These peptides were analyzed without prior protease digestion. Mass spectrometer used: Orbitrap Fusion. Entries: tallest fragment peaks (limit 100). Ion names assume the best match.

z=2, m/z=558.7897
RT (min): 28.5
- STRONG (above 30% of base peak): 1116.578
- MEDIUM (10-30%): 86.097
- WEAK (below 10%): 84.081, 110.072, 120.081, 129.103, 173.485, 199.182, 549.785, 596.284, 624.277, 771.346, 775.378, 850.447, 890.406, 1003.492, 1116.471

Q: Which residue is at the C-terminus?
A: T = threonine.

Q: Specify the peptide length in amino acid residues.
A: 9 residues.

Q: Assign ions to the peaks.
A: L/I immonium at 86.097; y7 at 890.406; b7 at 850.447; a2 at 199.182; y8 at 1003.492; F immonium at 120.081; H immonium at 110.072; K-NH3 immonium at 84.081; prec-H2O²⁺ at 549.785; y6 at 775.378

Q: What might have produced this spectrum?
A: IIDKNEHFT
Certainty: 99%

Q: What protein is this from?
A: Probable JmjC domain-containing histone demethylation protein 2C (JMJD1C, Q15652), residues 704 to 712.

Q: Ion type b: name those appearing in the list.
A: b7.